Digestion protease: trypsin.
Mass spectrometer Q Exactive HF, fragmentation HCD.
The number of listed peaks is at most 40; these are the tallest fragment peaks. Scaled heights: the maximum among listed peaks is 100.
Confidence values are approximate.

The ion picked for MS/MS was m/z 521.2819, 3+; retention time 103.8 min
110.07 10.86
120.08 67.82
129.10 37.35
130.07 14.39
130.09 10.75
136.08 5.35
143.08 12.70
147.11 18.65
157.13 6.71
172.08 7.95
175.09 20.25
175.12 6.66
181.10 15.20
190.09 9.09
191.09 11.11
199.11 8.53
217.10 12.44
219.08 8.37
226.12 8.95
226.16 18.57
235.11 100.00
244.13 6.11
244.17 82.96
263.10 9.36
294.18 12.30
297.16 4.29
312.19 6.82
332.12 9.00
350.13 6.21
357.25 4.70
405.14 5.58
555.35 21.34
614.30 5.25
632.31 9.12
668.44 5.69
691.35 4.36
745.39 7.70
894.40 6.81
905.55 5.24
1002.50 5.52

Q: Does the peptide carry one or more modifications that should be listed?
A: No, none to report.

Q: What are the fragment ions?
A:
| m/z | ion |
|---|---|
| 120.08 | immonium F |
| 129.10 | y1-H2O |
| 130.09 | y1-NH3 |
| 147.11 | y1 |
| 181.10 | PT-H2O internal |
| 191.09 | SM-CO internal |
| 199.11 | PT internal |
| 219.08 | SM internal |
| 226.16 | y2-H2O |
| 235.11 | a2 |
| 244.13 | DK internal |
| 244.17 | y2 |
| 263.10 | b2 |
| 294.18 | LPT-H2O internal |
| 312.19 | LPT internal |
| 332.12 | b3-H2O |
| 350.13 | b3 |
| 357.25 | y3 |
| 405.14 | SMAD internal |
| 555.35 | y5 |
| 668.44 | y6 |
| 894.40 | b8 |

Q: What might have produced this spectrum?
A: DFSMADKVLPTIPK (very high, 99%)

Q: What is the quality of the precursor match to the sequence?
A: The theoretical value, m/z 521.2813, yields a relative error of +1.1 ppm.